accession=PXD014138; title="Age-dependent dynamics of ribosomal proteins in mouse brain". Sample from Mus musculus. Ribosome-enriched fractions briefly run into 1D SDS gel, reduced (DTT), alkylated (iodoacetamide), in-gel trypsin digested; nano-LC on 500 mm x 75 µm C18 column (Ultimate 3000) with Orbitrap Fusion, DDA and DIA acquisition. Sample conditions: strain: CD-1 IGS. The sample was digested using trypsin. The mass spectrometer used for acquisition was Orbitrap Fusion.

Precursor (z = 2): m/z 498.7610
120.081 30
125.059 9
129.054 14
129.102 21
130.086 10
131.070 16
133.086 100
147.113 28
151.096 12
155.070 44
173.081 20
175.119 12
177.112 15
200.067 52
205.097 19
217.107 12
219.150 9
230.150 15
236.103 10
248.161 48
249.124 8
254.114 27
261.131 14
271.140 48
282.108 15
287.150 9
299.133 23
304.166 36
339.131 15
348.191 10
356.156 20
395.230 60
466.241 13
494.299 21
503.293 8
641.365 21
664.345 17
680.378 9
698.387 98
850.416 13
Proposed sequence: [+27.9949]-GNVGFVFTK (prob. 0.90)
Precursor error: -0.2 ppm
Backbone bonds with an ion: 7 of 8
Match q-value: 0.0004
Source protein: Large ribosomal subunit protein uL10 (Rplp0, P14869)
Location: 84-92
Taxon: Mus musculus
Measured neutral mass: 995.507 Da
Peak identities: 698.387 is y6 | 395.230 is y3 | 200.067 is b2 | 248.161 is y2 | 271.140 is a3 | 304.166 is internal VGF | 120.081 is F immonium | 147.113 is y1 | 299.133 is b3 | 494.299 is y4 | 641.365 is y5 | 129.102 is y1-H2O | 356.156 is b4 | 205.097 is internal GF | 339.131 is b4-NH3 | 230.150 is y2-H2O | 282.108 is b3-NH3 | 850.416 is b8 | 130.086 is y1-NH3 | 348.191 is internal VFT | 680.378 is y6-H2O | 249.124 is internal FT